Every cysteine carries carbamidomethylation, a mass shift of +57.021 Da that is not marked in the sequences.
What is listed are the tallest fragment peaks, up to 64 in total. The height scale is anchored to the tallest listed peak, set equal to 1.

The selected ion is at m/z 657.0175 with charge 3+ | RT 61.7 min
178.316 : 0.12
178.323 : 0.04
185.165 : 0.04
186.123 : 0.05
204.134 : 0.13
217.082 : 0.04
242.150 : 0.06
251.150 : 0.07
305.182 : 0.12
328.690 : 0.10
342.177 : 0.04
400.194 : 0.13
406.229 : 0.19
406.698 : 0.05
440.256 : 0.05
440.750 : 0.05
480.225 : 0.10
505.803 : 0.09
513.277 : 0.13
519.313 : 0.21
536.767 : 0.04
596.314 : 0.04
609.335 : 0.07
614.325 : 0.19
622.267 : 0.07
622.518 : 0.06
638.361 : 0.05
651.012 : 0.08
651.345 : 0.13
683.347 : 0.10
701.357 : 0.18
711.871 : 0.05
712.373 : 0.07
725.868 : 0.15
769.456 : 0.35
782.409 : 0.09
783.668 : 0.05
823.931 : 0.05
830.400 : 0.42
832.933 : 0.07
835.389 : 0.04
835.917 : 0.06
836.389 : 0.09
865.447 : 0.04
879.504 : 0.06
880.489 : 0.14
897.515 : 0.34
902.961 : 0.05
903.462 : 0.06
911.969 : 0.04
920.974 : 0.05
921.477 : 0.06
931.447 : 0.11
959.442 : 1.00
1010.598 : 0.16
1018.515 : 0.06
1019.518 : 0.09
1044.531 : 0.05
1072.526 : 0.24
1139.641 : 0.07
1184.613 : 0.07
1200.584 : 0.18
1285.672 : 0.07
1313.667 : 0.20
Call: RQDLTSEEIQLHLTTGK
Estimated confidence: very high, 99%
Also possible: none in contention
Chemical formula: C83H141N25O30; Theoretical neutral mass: 1968.0276 Da; Matched intensity: 85%; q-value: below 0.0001; Order not fixed by the main ion series: R1-D3
Annotation: y2-H2O at 186.123; y2 at 204.134; internal SE at 217.082; internal IQ at 242.150; internal LH at 251.150; y3 at 305.182; y6++ at 328.690; b6-H2O++ at 342.177; b3 at 400.194; y4 at 406.229; b7-H2O++ at 406.698; y8-H2O++ at 440.256; y8-NH3++ at 440.750; b8++ at 480.225; y9++ at 505.803; b4 at 513.277; y5 at 519.313; b9++ at 536.767; b5-H2O at 596.314; b5 at 614.325; y6-H2O at 638.361; parent-H2O+++ at 651.012; parent-NH3+++ at 651.345; b6-H2O at 683.347; b6 at 701.357; b12++ at 725.868; y7 at 769.456; b13++ at 782.409; b14-H2O++ at 823.931; b7 at 830.400; b14++ at 832.933; y8-H2O at 879.504; y8-NH3 at 880.489; y8 at 897.515; b16-H2O++ at 902.961; b16-NH3++ at 903.462; b16++ at 911.969; a8 at 931.447; b8 at 959.442; y9 at 1010.598; a9 at 1044.531; b9 at 1072.526; y10 at 1139.641; b10 at 1200.584; a11 at 1285.672; b11 at 1313.667

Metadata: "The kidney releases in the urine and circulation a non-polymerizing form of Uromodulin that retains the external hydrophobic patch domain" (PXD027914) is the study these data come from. For digestion, trypsin was used. Dissociation method: HCD.